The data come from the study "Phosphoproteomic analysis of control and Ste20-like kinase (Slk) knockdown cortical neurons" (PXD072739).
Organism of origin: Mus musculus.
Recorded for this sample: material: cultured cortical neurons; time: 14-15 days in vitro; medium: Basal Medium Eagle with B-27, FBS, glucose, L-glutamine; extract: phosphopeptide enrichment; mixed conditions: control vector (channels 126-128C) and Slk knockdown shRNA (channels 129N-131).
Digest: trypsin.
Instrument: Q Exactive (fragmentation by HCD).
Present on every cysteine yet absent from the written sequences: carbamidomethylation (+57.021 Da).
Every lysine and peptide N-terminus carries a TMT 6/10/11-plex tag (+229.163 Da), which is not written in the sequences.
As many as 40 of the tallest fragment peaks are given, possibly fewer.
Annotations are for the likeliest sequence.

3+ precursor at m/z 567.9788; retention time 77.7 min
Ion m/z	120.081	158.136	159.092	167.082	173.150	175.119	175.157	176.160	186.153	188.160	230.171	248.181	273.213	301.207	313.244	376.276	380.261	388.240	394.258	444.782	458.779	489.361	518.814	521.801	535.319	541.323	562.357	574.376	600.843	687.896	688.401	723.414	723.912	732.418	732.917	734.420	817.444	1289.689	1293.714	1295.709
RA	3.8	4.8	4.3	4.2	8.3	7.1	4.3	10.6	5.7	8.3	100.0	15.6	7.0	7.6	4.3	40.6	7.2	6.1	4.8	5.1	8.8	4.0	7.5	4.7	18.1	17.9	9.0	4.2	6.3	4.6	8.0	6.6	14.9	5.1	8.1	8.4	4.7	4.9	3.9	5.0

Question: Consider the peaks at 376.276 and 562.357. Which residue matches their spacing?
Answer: The separation is 186.081, consistent with tryptophan (W) at residue mass 186.079.

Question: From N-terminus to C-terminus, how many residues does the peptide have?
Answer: The peptide is 8 residues long.

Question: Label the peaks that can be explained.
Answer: 376.276 y1 +K, 562.357 y2 +W, 301.207 b1 +A, 394.258 b3^2 +KE, 458.779 b4^2 +E, 688.401 y4-H3PO4, 817.444 y5-H3PO4, 521.801 b6-H3PO4^2, 273.213 a1, 535.319 prec-H3PO4^3, 159.092 immonium W, 230.171 whole tag

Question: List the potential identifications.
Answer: AKEEGS[Phospho]WK (high, 99%)

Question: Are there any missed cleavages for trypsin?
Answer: Missed sites: 1, after K2.